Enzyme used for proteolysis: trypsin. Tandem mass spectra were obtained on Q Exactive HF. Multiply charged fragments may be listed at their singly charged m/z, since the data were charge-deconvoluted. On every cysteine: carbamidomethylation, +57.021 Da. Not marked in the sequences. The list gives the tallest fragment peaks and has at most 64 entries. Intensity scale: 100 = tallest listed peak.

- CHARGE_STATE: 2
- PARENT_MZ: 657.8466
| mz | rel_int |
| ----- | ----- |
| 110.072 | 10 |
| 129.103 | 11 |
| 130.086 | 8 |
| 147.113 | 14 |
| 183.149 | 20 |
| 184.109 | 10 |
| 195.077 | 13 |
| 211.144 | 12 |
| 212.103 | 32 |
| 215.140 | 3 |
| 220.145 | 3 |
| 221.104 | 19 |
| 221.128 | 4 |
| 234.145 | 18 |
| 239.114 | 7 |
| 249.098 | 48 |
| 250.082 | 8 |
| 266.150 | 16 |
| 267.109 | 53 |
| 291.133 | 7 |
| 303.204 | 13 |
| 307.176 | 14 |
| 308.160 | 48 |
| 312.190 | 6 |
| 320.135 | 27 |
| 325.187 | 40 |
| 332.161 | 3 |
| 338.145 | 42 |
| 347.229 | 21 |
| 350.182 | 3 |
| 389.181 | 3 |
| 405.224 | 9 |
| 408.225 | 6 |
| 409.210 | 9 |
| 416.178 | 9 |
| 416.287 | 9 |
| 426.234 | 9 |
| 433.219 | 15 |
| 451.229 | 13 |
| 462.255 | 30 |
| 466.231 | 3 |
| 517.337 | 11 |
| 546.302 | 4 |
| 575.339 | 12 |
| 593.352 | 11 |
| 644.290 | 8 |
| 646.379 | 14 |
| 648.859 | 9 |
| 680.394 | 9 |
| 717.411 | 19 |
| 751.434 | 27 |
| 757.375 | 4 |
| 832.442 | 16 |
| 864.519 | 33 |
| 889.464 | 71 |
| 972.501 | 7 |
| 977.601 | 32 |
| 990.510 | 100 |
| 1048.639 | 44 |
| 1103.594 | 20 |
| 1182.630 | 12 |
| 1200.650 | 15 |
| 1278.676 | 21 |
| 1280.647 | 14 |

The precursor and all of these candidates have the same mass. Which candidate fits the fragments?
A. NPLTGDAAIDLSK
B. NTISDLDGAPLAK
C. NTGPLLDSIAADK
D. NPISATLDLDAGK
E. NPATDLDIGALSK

(A)
Number of matched b and y ions: 15 for A, 2 for B, 3 for C, 7 for D and 6 for E.

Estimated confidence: 99%
Annotated peaks: 990.510 (y10); 889.464 (y9); 308.160 (b3-NH3); 325.187 (b3); 212.103 (b2); 462.255 (y4); 347.229 (y3); 1103.594 (y11); 183.149 (int(PL-CO)); 717.411 (y7); 234.145 (y2); 832.442 (y8); 1200.650 (y12); 307.176 (b3-H2O); 646.379 (y6); 147.113 (y1); 195.077 (b2-NH3); 1182.630 (y12-H2O); 575.339 (y5); 211.144 (int(PL)); 129.103 (y1-H2O); 184.109 (a2); 426.234 (b4); 409.210 (b4-NH3); 130.086 (y1-NH3); 972.501 (y10-H2O); 408.225 (b4-H2O); 312.190 (int(PLT)); 466.231 (b5-NH3); 215.140 (int(LT))